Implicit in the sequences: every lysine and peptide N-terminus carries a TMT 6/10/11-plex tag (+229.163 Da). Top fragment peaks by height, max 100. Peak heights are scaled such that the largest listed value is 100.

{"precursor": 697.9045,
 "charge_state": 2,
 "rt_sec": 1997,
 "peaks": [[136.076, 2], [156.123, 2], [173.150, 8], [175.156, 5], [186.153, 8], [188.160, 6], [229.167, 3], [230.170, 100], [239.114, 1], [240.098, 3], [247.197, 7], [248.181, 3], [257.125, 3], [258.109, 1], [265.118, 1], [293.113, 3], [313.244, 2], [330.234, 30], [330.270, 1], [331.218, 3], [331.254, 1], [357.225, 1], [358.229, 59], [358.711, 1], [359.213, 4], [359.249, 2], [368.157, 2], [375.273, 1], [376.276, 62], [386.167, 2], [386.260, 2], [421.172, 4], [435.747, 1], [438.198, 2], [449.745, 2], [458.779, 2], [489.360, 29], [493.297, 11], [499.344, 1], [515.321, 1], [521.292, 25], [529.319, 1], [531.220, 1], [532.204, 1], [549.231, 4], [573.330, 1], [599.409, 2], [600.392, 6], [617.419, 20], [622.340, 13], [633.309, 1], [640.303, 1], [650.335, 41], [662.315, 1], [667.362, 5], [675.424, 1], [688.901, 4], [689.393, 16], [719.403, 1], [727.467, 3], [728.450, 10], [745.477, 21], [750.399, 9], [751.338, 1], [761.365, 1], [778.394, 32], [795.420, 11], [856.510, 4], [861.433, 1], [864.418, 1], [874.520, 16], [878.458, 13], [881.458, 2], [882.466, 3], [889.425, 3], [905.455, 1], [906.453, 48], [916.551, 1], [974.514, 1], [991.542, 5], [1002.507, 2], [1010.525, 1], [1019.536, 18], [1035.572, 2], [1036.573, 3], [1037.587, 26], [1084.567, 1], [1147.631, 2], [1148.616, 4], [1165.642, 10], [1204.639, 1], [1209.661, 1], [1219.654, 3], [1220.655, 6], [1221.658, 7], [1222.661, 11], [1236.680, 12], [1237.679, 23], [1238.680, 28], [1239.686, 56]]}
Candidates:
1. QYEQQIK: 0.99
Mods: only the fixed ones; Molecular formula: C57[13C]8H105N13[15N]2O18; Error: -1.9 ppm; Share of listed intensity explained: 70%; Cleavages seen: 6 of 6; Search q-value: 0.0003; From protein: Small ribosomal subunit protein mS29 (mRpS29, Q9W253); Organism: Drosophila melanogaster; Measured neutral mass: 1393.794 Da; Order not fixed by the main ion series: none
Peaks accounted for:
- 230.170: tag ion
- 376.276: y1
- 358.229: b1
- 906.453: b5
- 650.335: b3
- 778.394: b4
- 330.234: a1
- 489.360: y2
- 1037.587: y6
- 521.292: b2
- 745.477: y4
- 617.419: y3
- 1019.536: b6
- 689.393: precursor-NH3²⁺
- 874.520: y5
- 878.458: a5
- 622.340: a3
- 493.297: a2
- 728.450: y4-NH3
- 750.399: a4
- 600.392: y3-NH3
- 991.542: a6
- 421.172: internal YEQ
- 856.510: y5-H2O
- 549.231: internal YEQQ
- 688.901: precursor-H2O²⁺
- 727.467: y4-H2O
- 257.125: internal QQ
- 240.098: internal EQ-H2O
- 293.113: internal YE
- 889.425: b5-NH3
- 599.409: y3-H2O
- 368.157: internal EQQ-H2O
- 1002.507: b6-NH3
- 359.249: y1-NH3
- 386.167: internal EQQ
- 136.076: imm. Y
- 633.309: b3-NH3
- 258.109: internal EQ
- 761.365: b4-NH3
- 265.118: internal YE-CO

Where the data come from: The sample was obtained from Drosophila melanogaster. Experimental condition: run type: fraction series; strain: w1118; material: thorax (skeletal muscle), male; mixed conditions: age 1 week and 8 weeks; fraction: 13. The peptides come from proteins digested with trypsin. Fragmentation by HCD; spectra measured on Orbitrap Fusion.